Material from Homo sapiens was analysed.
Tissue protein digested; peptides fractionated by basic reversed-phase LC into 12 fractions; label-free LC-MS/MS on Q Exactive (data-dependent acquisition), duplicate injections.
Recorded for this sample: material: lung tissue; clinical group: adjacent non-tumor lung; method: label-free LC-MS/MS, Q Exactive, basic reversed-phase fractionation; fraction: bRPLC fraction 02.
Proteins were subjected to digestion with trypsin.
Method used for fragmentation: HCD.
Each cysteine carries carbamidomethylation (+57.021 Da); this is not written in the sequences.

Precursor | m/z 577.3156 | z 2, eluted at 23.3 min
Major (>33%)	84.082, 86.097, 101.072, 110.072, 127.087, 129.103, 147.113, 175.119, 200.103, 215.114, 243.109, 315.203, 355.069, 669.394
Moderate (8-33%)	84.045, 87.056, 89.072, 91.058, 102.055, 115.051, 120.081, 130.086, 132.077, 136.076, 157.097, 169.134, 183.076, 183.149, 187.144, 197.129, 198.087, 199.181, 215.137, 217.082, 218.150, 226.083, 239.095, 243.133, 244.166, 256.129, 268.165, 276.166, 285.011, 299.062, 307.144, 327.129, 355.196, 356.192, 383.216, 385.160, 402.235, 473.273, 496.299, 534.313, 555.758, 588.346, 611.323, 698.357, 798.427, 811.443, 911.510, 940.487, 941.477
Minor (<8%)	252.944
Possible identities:
* (carb)-AQLEPVASPAK (99%)
Modified residues: carbamylation on the N-terminus
Precursor mass error: +2.4 ppm
Bonds covered: 9 of 10
Source protein: Plectin (PLEC, Q15149)
Organism: Homo sapiens
Residues the ladder does not order: P5-V6
Fragment matches:
147.113  y1
218.150  y2
315.203  y3
402.235  y4
473.273  y5
669.394  y7
115.051  b1
243.109  b2
356.192  b3
129.103  y1-H2O
130.086  y1-NH3
226.083  b2-NH3
87.056  a1
215.114  a2
256.129  internal-ASP
268.165  internal-PVA
355.196  internal-PVAS
84.045  immonium E-H2O
84.082  immonium K-NH3
86.097  immonium L/I
101.072  immonium Q
102.055  immonium E